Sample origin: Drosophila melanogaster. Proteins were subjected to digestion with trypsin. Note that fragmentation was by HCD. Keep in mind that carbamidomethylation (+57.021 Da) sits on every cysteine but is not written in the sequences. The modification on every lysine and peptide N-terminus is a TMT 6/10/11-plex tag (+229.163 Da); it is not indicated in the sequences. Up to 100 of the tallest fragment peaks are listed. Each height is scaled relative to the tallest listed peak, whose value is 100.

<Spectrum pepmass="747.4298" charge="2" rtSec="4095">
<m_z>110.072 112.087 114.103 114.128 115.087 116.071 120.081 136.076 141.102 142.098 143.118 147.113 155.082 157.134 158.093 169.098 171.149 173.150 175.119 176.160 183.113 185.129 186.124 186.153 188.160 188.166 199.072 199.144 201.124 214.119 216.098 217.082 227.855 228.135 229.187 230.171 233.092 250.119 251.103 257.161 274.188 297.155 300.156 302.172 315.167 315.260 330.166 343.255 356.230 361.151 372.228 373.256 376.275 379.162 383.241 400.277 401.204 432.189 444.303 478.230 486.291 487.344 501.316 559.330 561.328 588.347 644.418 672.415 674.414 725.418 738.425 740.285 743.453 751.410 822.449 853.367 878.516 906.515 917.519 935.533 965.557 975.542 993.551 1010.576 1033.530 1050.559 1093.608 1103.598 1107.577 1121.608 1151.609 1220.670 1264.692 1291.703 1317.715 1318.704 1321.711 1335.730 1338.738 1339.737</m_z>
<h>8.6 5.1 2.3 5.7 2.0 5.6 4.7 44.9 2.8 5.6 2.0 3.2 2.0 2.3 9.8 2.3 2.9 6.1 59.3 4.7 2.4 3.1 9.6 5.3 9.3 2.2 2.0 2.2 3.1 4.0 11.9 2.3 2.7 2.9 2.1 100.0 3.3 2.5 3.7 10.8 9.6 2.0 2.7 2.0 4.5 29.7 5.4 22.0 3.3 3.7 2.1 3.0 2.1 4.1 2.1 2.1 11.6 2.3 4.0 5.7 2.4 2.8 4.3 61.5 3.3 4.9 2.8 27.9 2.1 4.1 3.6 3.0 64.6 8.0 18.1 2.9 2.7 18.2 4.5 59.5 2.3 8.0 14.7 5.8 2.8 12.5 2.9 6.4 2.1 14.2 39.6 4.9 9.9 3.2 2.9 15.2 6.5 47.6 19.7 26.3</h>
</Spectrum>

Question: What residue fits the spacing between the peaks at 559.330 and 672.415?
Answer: The spacing comes out at 113.085. That corresponds to leucine or isoleucine (L/I), residue mass 113.084.

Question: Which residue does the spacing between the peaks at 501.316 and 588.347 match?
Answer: A gap of 87.031 fits serine (S), residue mass 87.032.

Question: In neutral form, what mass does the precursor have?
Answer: 1492.845 Da, obtained as 2 × (m/z − 1.00728).

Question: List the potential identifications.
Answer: ITDIAYSQVVR 0.99

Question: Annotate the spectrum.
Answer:
  175.119 y_1
  274.188 y_2
  373.256 y_3
  501.316 y_4
  588.347 y_5
  751.410 y_6
  822.449 y_7
  935.533 y_8
  1050.559 y_9
  1151.609 y_10
  343.255 b_1
  444.303 b_2
  559.330 b_3
  672.415 b_4
  743.453 b_5
  906.515 b_6
  993.551 b_7
  1121.608 b_8
  1220.670 b_9
  158.093 y_1-NH3
  257.161 y_2-NH3
  356.230 y_3-NH3
  917.519 y_8-H2O
  1033.530 y_9-NH3
  975.542 b_7-H2O
  1103.598 b_8-H2O
  315.260 a_1
  644.418 a_4
  878.516 a_6
  965.557 a_7
  1093.608 a_8
  738.425 prec-H2O++
  157.134 internal IA-CO
  171.149 internal VV-CO
  185.129 internal IA
  199.072 internal TD-H2O
  199.144 internal VV
  216.098 internal SQ
  217.082 internal TD
  228.135 internal QV
  233.092 internal YS-H2O
  251.103 internal YS
  297.155 internal SQV-H2O
  300.156 internal DIA
  315.167 internal SQV
  330.166 internal TDI
  361.151 internal YSQ-H2O
  379.162 internal YSQ
  401.204 internal TDIA
  478.230 internal YSQV
  112.087 imm R-NH3
  136.076 imm Y
  230.171 tag ion